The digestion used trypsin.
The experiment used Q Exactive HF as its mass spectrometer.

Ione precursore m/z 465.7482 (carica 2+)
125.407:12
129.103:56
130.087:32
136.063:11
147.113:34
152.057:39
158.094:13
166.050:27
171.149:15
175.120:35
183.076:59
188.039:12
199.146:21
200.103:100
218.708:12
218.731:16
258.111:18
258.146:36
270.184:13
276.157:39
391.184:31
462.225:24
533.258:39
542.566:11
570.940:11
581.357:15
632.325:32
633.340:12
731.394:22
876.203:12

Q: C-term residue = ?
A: It is lysine (K).

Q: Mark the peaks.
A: 147.113 is y1, 276.157 is y2, 391.184 is y3, 462.225 is y4, 533.258 is y5, 632.325 is y6, 731.394 is y7, 200.103 is b2, 129.103 is y1-H2O, 130.087 is y1-NH3, 258.146 is y2-H2O, 183.076 is b2-NH3, 171.149 is internal VV-CO, 199.146 is internal VV, 258.111 is internal AAD, 270.184 is internal VVA

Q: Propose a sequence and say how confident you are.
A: AQVVAADEK (near certain)

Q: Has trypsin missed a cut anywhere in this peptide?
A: Zero.

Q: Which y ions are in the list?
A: y1, y2, y3, y4, y5, y6 and y7.